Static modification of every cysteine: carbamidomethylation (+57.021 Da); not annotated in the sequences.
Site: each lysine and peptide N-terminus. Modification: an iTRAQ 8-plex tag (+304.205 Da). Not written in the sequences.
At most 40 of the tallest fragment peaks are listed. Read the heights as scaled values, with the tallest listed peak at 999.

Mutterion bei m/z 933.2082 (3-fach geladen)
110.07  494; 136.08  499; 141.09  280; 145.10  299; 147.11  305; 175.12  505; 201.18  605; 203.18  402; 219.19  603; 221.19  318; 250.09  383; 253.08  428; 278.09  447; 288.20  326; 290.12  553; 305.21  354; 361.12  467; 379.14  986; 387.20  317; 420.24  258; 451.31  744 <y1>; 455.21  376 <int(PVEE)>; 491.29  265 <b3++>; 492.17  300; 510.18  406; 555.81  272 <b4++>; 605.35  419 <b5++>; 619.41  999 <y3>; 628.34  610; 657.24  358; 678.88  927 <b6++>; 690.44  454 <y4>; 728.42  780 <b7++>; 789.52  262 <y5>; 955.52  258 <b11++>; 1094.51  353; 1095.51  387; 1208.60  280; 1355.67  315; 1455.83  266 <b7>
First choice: EKDEVFVPVEEVVAPAK
Assignment confidence: secure
PTMs: only the fixed ones; Formula: C107[13C]21H209N28[15N]3O37; Calculated monoisotopic mass: 2796.6041 Da; Error: -0.5 ppm; Share of listed intensity explained: 34%; Backbone bonds with an ion: 10 of 16; Protein's organism: Penaeus vannamei; Precursor neutral mass: 2796.603 Da

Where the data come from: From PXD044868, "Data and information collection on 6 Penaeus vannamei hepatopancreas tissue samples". Organism of origin: Penaeus vannamei. Peptides were generated by digestion with trypsin. Instrument: Q Exactive HF.